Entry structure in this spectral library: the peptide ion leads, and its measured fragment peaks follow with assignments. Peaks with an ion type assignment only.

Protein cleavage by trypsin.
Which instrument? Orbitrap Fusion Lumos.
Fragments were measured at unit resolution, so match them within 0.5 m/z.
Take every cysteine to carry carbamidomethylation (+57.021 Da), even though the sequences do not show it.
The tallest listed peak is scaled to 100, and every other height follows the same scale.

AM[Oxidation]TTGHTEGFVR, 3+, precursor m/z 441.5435
175.13 18 y(1)
219.18 12 b(2)
404.26 13 y(3)-NH3
414.38 73 b(8)-H2O^2 or y(7)-H2O^2
423.42 47 y(7)^2 or b(8)^2
451.91 38 y(8)^2 or b(9)^2
478.35 46 y(4)
502.51 54 y(9)^2
525.48 22 b(10)^2
553.01 100 y(10)^2
607.35 59 y(5)
626.48 22 y(11)^2
708.42 94 y(6)
845.49 20 y(7) or b(8)
902.47 44 y(8) or b(9)
Probability correct: 99%

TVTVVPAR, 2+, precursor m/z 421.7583
173.12 34 a(2)
175.21 2 y(1)
201.12 13 b(2)
284.30 4 b(3)-H2O
302.16 2 b(3)
326.22 5 y(3)-NH3
343.23 13 y(3)
362.40 2 y(7)-H2O^2
383.36 2 b(4)-H2O
413.00 4 precursor-H2O^2
442.32 21 y(4)
541.37 16 y(5)
642.43 100 y(6)
Probability correct: 99%

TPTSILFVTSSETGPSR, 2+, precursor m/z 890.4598
171.13 2 a(2)
199.07 4 b(2)
282.21 2 b(3)-H2O
342.16 2 y(3)-NH3
369.23 13 b(4)-H2O
387.23 11 b(4)
399.22 7 y(4)-NH3
416.29 3 y(4)
472.28 8 a(5)
482.27 14 b(5)-H2O
500.32 8 b(5)
517.30 6 y(5)
585.43 3 a(6)
595.33 6 b(6)-H2O
613.41 9 b(6)
646.34 3 y(6)
733.36 6 y(7)
742.46 4 b(7)-H2O
760.49 3 b(7)
802.42 2 y(8)-H2O
820.38 12 y(8)
841.45 4 b(8)-H2O
859.53 3 b(8)
903.38 2 y(9)-H2O
921.45 51 y(9)
1002.54 3 y(10)-H2O
1020.52 45 y(10)
1149.68 5 y(11)-H2O
1167.59 100 y(11)
1262.70 3 y(12)-H2O
1280.66 89 y(12)
1393.81 18 y(13)
1462.82 2 y(14)-H2O
1480.80 21 y(14)
1581.82 15 y(15)
Probability correct: 99%

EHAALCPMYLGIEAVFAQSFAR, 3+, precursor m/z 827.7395
341.62 6 b(6)^2
390.37 21 b(7)^2
393.28 9 y(3)
409.33 8 b(4)
455.88 13 b(8)^2
480.27 19 y(4)
522.32 17 b(5)
537.43 26 b(9)^2
591.27 10 y(5)-NH3
594.01 13 b(10)^2
608.37 41 y(5)
613.53 7 b(11)-H2O^2
622.52 42 b(11)^2
654.27 7 a(6)
678.76 9 b(12)^2
679.40 76 y(6)
682.37 43 b(6)
743.65 19 b(13)^2
779.11 12 b(14)^2
809.40 11 y(7)-NH3
892.40 12 b(8)-H2O
910.45 49 b(8)
925.50 77 y(8)
978.64 7 y(9)-H2O
996.58 82 y(9)
1055.54 14 b(9)-H2O
1073.49 59 b(9)
1107.64 8 y(10)-H2O
1125.58 100 y(10)
1168.59 6 b(10)-H2O
1186.59 32 b(10)
1225.64 12 b(11)-H2O
1238.74 20 y(11)
1243.57 97 b(11)
1295.73 74 y(12)
1356.72 18 b(12)
1408.82 21 y(13)
1485.82 6 b(13)
1556.84 13 b(14)
1571.85 10 y(14)
Probability correct: 98%

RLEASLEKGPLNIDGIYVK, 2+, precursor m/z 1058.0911
246.24 6 y(2)
399.33 10 b(3)
409.39 24 y(3)
470.44 7 b(4)
579.47 47 y(5)
598.11 7 b(11)^2
642.47 7 a(6)
654.88 8 b(12)^2
670.51 19 b(6)
694.47 16 y(6)
769.24 27 b(14)^2
771.48 10 a(7)
797.76 24 b(15)^2
799.57 54 b(7)
807.66 8 y(7)
854.06 15 b(16)^2
910.61 8 b(8)-NH3
921.75 30 y(8)
927.59 55 b(8)
935.85 31 b(17)^2
966.64 7 b(9)-H2O
971.30 13 y(18)-H2O^2
984.82 42 b(9) or b(18)^2
1049.46 66 precursor-H2O^2
1131.70 11 y(10)
1166.76 14 a(11)
1170.75 6 y(11)-H2O
1188.75 23 y(11)
1194.77 19 b(11)
1291.75 7 b(12)-NH3
1308.77 24 b(12)
1316.78 15 y(12)
1393.90 21 a(13)
1421.90 16 b(13)
1445.88 6 y(13)
1519.89 13 b(14)-NH3
1536.89 100 b(14)
1593.91 16 b(15)
1679.00 39 a(16)
1690.01 6 b(16)-NH3
1706.97 32 b(16)
1842.08 6 a(17)
1870.08 7 b(17)
Probability correct: 99%